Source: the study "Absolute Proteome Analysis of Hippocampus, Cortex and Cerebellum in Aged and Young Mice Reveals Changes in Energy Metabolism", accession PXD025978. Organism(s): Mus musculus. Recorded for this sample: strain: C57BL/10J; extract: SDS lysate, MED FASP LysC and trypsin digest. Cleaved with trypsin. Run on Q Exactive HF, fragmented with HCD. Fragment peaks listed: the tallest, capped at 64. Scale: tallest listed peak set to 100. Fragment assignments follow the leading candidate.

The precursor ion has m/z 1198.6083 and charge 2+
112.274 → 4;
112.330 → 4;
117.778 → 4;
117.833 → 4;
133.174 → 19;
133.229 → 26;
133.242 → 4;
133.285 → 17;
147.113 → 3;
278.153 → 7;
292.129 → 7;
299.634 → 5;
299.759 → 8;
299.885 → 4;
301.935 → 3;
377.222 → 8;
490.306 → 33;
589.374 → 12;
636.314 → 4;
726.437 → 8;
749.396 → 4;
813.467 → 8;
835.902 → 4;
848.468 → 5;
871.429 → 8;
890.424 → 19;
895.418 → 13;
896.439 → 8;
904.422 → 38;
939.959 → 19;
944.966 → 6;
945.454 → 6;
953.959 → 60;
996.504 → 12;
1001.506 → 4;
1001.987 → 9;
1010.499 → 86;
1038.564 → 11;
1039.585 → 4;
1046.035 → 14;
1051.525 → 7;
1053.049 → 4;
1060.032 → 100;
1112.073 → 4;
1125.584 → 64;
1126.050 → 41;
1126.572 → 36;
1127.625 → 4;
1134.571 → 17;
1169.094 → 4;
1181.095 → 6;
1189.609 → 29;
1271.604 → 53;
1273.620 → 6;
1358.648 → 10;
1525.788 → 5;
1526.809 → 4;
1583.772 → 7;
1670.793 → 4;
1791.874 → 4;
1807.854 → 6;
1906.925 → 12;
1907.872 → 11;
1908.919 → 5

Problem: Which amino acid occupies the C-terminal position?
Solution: Lysine, symbol K.

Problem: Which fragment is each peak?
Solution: 1060.032 b18²⁺ | 1010.499 b17²⁺ | 953.959 b16²⁺ | 1271.604 b10 | 904.422 b15²⁺ | 490.306 y4 | 1189.609 parent-H2O²⁺ | 895.418 b15-H2O²⁺ | 996.504 y17²⁺ | 1906.925 b16 | 589.374 y5 | 1038.564 y9 | 1358.648 b11 | 1001.987 b17-NH3²⁺ | 377.222 y3 | 896.439 y15²⁺ | 726.437 y6 | 813.467 y7 | 871.429 b7 | 292.129 b2 | 1051.525 b18-NH3²⁺ | 1583.772 b13 | 278.153 y2 | 945.454 b16-NH3²⁺ | 1807.854 b15 | 944.966 b16-H2O²⁺ | 1525.788 y13 | 1053.049 y18²⁺ | 835.902 b14²⁺ | 1670.793 b14 | 1791.874 y15 | 636.314 b10²⁺ | 1001.506 b17-H2O²⁺ | 147.113 y1

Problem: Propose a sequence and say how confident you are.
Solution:
1. YQLSIHEREDSPQSHVLVMK | near certain

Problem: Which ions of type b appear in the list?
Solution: b2, b7, b10, b11, b13, b14, b15, b16, b17 and b18.

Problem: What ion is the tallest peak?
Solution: The identity of the m/z 1060.032 peak is b18²⁺: the first 18 residues (YQLSIHEREDSPQSHVLV), charge 2+.

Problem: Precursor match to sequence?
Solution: The computed m/z is 1198.6050; the error is therefore +2.8 ppm.